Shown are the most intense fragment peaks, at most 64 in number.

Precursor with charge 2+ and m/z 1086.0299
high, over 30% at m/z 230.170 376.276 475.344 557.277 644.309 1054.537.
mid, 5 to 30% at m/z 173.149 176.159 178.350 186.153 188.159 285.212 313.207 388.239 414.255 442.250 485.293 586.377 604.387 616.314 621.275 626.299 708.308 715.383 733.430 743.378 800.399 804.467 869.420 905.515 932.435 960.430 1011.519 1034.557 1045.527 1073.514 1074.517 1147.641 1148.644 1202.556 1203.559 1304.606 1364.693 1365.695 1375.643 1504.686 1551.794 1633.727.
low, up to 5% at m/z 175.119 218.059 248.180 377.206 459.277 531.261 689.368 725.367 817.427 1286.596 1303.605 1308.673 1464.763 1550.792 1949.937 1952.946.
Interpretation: (+229.16)-M(+15.99)EDSVGC(+57.02)LETAEEVK(+229.16)
Posterior probability: 0.99
Modified residues: a TMT 6/10/11-plex tag on the N-terminus, oxidation on M1, carbamidomethylation on C7 and a TMT 6/10/11-plex tag on K15
Formula: C84[13C]8H153N19[15N]2O34S2
Explained intensity: 66%
Bond coverage: 12 of 14
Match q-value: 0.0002
Species: Homo sapiens
Observed mass: 2170.045 Da
Peak labels: 230.170: tag ion | 376.276: y1 | 377.206: b1 | 442.250: b2-CH4SO | 475.344: y2 | 557.277: b3-CH4SO | 586.377: y3-H2O | 604.387: y3 | 621.275: b3 | 644.309: b4-CH4SO | 708.308: b4 | 733.430: y4 | 743.378: b5-CH4SO | 800.399: b6-CH4SO | 804.467: y5 | 905.515: y6 | 960.430: b7-CH4SO | 1034.557: y7 | 1073.514: b8-CH4SO | 1074.517: b8-CH4SO iso1 | 1147.641: y8 | 1148.644: y8 iso1 | 1202.556: b9-CH4SO | 1203.559: b9-CH4SO iso1 | 1303.605: b10-CH4SO | 1304.606: b10-CH4SO iso1 | 1364.693: y10 | 1550.792: y12

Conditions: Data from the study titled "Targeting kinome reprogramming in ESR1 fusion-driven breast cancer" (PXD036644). Species in the dataset: Homo sapiens and Mus musculus. The sample: material: patient-derived xenograft tumor; clinical group: ER-positive breast cancer; fraction: 04. The peptides result from digestion with trypsin. Instrument: LTQ Orbitrap; fragmentation: HCD.